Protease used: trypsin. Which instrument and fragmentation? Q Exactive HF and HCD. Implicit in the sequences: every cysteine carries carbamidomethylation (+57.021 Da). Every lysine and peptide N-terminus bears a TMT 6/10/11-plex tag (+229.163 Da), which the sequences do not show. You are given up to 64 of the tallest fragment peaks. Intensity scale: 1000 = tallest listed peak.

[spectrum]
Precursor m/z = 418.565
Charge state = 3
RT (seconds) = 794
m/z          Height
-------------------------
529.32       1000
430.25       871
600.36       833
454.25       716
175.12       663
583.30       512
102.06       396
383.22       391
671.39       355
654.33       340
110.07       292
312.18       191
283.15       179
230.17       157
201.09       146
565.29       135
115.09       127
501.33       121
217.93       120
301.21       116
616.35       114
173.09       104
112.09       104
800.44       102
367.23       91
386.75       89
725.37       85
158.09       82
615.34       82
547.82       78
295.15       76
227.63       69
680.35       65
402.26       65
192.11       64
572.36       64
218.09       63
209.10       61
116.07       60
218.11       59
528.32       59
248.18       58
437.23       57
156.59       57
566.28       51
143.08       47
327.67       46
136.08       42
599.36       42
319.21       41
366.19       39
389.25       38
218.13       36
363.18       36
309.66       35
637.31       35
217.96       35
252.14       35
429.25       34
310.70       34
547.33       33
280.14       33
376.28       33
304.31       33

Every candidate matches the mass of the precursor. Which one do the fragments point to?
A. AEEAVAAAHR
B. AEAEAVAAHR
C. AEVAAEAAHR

The peptide is AEVAAEAAHR (C). b and y ions with a match: 10 for A, 10 for B and 17 for C.

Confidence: 0.99
Annotation: b3 529.32 | b2 430.25 | b4 600.36 | y4 454.25 | y1 175.12 | y5 583.30 | E immonium 102.06 | y3 383.22 | b5 671.39 | y6 654.33 | H immonium 110.07 | y2 312.18 | y5-H2O++ 283.15 | tag ion 230.17 | int AE 201.09 | y5-H2O 565.29 | int AA-CO 115.09 | a3 501.33 | b1 301.21 | int AE-CO 173.09 | R-NH3 immonium 112.09 | b6 800.44 | y7 725.37 | y1-NH3 158.09 | y2-NH3 295.15 | y4++ 227.63 | a2 402.26 | y3++ 192.11 | a4 572.36 | int AH 209.10 | y4-NH3 437.23 | y2++ 156.59 | int AA 143.08 | y6++ 327.67 | y3-NH3 366.19 | int AAH 280.14